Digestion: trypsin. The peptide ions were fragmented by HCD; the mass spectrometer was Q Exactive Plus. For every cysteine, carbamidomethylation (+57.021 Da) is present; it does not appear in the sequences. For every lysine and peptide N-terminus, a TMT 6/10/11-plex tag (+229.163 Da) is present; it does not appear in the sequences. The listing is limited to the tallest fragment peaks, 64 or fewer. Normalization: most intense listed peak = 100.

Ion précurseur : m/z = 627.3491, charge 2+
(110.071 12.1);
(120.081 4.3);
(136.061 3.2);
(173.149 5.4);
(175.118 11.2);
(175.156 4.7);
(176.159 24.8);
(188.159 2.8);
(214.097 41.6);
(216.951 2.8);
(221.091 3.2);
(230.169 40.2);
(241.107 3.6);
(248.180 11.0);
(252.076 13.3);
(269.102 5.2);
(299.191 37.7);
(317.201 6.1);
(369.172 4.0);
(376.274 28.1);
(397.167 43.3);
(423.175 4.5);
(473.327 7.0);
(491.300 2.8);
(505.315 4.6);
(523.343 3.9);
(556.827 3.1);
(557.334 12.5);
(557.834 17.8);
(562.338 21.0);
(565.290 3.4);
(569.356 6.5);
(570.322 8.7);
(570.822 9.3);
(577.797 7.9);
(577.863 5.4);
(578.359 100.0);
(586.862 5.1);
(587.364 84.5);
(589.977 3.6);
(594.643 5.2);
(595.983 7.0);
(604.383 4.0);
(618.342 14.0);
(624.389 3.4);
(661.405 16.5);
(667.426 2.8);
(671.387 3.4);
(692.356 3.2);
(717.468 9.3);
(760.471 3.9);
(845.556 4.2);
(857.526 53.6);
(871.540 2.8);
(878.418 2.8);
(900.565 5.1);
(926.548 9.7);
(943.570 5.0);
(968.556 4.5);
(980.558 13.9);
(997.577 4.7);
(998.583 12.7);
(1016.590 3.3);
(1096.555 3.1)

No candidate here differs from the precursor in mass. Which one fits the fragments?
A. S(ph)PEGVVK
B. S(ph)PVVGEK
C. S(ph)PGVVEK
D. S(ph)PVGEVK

B fits best. The b and y ion matches total 5 for A, 9 for B, 7 for C and 7 for D.

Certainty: near certain, 99%
Assigned peaks: 376.274 (y_1) | 505.315 (y_2) | 562.338 (y_3) | 661.405 (y_4) | 760.471 (y_5) | 857.526 (y_6) | 397.167 (b_1) | 692.356 (b_4) | 878.418 (b_6) | 369.172 (a_1) | 565.290 (a_3) | 578.359 (parent-H3PO4^2) | 618.342 (parent-H2O^2) | 230.169 (intact tag)